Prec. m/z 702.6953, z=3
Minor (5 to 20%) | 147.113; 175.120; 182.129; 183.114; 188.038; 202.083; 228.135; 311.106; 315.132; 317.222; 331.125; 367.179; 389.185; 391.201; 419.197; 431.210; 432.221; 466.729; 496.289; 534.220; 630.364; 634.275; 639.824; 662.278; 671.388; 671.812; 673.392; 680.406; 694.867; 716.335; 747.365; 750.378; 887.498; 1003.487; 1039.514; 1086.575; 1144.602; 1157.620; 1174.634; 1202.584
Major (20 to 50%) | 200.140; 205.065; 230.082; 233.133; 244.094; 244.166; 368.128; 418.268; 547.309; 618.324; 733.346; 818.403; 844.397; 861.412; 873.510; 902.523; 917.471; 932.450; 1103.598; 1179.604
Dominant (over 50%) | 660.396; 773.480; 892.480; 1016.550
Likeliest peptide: KAPSYADQAASNELLETGIK (near certain, 99%)
PTMs: none | Chemical formula: C91H148N24O33 | Theoretical neutral mass: 2105.0641 Da | Precursor mass error: +0.0 ppm | Cleavages seen: 13 of 19 | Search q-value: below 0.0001
Annotated peaks: 147.113 [y1], 182.129 [b2-H2O], 183.114 [b2-NH3], 200.140 [b2], 202.083 [internal SN], 244.094 [internal DQ], 315.132 [internal ADQ], 317.222 [y3], 331.125 [internal SNE], 367.179 [b7++], 418.268 [y4], 419.197 [internal APSY], 431.210 [b8++], 466.729 [b9++], 534.220 [internal PSYAD], 547.309 [y5], 618.324 [b6], 660.396 [y6], 662.278 [internal PSYADQ], 773.480 [y7], 861.412 [b8], 902.523 [y8], 932.450 [b9], 1003.487 [b10], 1086.575 [y10-NH3], 1103.598 [y10], 1174.634 [y11]

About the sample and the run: Protein cleavage by trypsin. The spectra come from Q Exactive HF-X, and fragmentation was by HCD.